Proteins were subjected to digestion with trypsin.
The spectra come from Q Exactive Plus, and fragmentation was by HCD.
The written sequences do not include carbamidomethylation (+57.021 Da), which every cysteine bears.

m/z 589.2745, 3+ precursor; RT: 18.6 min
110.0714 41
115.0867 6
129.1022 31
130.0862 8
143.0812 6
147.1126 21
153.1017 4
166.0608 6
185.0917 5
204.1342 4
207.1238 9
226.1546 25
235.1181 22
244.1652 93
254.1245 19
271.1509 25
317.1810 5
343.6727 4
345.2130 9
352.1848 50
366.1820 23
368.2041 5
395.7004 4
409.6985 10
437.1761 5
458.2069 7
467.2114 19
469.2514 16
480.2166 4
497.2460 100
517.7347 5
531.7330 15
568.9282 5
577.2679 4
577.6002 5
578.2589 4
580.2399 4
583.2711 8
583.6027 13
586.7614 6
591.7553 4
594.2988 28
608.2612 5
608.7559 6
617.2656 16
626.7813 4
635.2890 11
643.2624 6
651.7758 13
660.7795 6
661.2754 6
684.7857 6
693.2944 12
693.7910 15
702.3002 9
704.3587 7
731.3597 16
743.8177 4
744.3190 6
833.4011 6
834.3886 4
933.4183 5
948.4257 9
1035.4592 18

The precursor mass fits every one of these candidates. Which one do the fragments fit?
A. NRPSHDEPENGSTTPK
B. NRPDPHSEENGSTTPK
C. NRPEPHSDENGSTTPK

Answer: C (NRPEPHSDENGSTTPK). Series b and y, matched ions: 12 for A, 12 for B and 21 for C.

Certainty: secure, 99%
Fragment annotation: {"497.25": "b4", "244.17": "y2", "110.07": "imm. H", "129.10": "y1-H2O", "594.30": "b5", "226.15": "y2-H2O", "271.15": "b2", "366.18": "b6²⁺", "235.12": "PH internal", "147.11": "y1", "254.12": "b2-NH3", "467.21": "b8²⁺", "1035.46": "y10", "731.36": "b6", "617.27": "b11²⁺", "469.25": "a4", "531.73": "b9²⁺", "583.60": "parent-NH3³⁺", "651.78": "b12-H2O²⁺", "635.29": "y12²⁺", "409.70": "b7²⁺", "702.30": "b13-H2O²⁺", "948.43": "y9", "345.21": "y3", "207.12": "PH-CO internal", "583.27": "parent-H2O³⁺", "130.09": "y1-NH3", "704.36": "y7", "458.21": "b8-H2O²⁺", "586.76": "y11²⁺", "661.28": "b12²⁺+i", "660.78": "b12²⁺", "608.76": "b11-NH3²⁺", "833.40": "y8", "608.26": "b11-H2O²⁺", "933.42": "b8", "437.18": "PHSD internal", "368.20": "b3", "577.27": "b5-NH3", "480.22": "b4-NH3", "580.24": "b10-NH3²⁺", "626.78": "y12-NH3²⁺", "343.67": "y7-H2O²⁺"}